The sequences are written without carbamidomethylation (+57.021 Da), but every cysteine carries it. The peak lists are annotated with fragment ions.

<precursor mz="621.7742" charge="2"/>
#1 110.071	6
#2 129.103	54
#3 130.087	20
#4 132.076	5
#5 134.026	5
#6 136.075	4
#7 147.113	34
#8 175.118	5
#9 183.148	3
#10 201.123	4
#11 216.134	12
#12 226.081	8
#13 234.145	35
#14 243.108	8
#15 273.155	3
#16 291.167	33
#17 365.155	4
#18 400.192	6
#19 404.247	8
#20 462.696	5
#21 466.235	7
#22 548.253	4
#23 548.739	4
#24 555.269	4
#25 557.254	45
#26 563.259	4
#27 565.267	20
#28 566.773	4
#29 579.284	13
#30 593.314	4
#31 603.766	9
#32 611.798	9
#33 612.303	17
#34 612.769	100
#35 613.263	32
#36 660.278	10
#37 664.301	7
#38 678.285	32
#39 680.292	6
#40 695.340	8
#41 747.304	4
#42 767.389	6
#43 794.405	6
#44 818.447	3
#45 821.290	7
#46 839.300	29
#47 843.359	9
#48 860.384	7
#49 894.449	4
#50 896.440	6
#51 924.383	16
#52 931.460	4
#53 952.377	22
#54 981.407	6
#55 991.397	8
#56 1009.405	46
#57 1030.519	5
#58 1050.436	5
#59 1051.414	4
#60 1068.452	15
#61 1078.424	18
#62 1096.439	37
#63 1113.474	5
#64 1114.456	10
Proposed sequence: no peptide assigned

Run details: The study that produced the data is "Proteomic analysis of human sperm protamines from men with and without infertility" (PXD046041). Derived from Homo sapiens. Sample conditions: material: sperm; extract: acid-extracted protamines, gel bands of protamine 1 and 2. Digestion: trypsin. Run on Orbitrap Fusion Lumos.